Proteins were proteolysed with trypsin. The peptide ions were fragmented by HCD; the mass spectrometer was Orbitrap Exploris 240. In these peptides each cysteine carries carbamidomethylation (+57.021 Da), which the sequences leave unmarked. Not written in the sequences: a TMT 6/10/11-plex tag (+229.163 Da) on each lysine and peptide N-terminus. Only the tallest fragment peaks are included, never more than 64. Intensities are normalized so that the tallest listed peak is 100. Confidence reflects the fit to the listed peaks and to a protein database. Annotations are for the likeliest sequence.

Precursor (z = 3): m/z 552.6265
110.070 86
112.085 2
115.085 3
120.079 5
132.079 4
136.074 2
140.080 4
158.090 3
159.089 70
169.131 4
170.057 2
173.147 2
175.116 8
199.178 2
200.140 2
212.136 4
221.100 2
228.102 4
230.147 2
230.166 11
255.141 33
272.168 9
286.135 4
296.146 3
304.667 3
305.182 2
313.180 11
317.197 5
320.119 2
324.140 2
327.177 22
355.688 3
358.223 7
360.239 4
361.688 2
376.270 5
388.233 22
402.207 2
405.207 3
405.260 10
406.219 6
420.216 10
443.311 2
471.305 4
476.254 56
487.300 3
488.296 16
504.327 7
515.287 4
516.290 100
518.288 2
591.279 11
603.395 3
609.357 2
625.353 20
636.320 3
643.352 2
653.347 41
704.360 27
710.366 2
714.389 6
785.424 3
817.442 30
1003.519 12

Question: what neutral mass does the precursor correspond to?
Computed: 1654.858 Da. Method: (m/z − 1.00728) × 3.

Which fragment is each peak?
175.116 [y1 +R], 272.168 [y2 +P], 476.254 [y4 +GF], 591.279 [y5 +D], 296.146 [y5++], 704.360 [y6 +L], 817.442 [y7 +L], 1003.519 [y8 +W], 317.197 [b1 +S], 388.233 [b2 +A], 516.290 [b3 +Q], 653.347 [b4 +H], 327.177 [b4++], 420.216 [b5++ +W], 158.090 [y1-NH3], 255.141 [y2-NH3], 402.207 [y3-NH3], 636.320 [b4-NH3], 360.239 [a2], 488.296 [a3], 625.353 [a4], 286.135 [int. LDG], 320.119 [int. DGF], 324.140 [int. HW], 110.070 [imm(H)], 112.085 [imm(R-NH3)], 120.079 [imm(F)], 159.089 [imm(W)], 230.166 [tag ion]

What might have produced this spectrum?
{"SAQHWLLDGFPR": "high, 99%"}

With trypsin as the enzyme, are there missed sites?
The peptide contains none.

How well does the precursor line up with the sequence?
We calculate m/z 552.6334, so the error is -12.4 ppm.

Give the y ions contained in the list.
y1, y2, y4, y5, y6, y7 and y8.